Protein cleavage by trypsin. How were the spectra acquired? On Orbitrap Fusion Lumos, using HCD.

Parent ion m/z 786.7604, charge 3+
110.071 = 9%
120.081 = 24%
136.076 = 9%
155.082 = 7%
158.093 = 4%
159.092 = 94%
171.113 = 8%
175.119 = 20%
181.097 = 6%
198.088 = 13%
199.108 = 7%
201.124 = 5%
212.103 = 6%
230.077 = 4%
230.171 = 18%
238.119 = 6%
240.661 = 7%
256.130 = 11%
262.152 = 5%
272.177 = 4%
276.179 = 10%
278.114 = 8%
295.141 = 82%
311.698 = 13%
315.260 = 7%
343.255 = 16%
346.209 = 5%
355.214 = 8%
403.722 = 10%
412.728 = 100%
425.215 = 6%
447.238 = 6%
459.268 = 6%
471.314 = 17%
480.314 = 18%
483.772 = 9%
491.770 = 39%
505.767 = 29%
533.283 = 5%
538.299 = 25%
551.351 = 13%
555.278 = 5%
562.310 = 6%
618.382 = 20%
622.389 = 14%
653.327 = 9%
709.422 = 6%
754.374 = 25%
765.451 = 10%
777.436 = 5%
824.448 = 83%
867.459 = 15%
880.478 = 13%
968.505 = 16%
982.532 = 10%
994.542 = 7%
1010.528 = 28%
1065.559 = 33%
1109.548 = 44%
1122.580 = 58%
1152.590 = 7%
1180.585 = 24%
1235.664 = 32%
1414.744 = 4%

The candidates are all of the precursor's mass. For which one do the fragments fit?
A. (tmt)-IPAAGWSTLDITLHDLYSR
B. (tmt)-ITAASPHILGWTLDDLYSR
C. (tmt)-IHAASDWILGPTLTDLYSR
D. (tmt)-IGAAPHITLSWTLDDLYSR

Answer: C

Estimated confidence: confident
Peak identities:
y1 +R: 175.12
y2 +S: 262.15
y3 +Y: 425.22
y4 +L: 538.30
y5 +D: 653.33
y6 +T: 754.37
y7 +L: 867.46
y8 +T: 968.51
y9 +P: 1065.56
y9++: 533.28
y10 +G: 1122.58
y11 +L: 1235.66
b1 +(tmt)-I: 343.26
b2 +H: 480.31
b2++: 240.66
b3 +A: 551.35
b3++: 276.18
b4 +A: 622.39
b4++: 311.70
b5 +S: 709.42
b5++: 355.21
b6 +D: 824.45
b6++: 412.73
b7 +W: 1010.53
b7++: 505.77
b8++ +I: 562.31
y1-NH3: 158.09
b5-H2O++: 346.21
b6-H2O++: 403.72
a1: 315.26
a7: 982.53
int(GP): 155.08
int(LG): 171.11
int(PT-H2O): 181.10
int(PT): 199.11
int(GPT-H2O): 238.12
int(GPT): 256.13
imm. H: 110.07
imm. Y: 136.08
imm. W: 159.09
intact tag: 230.17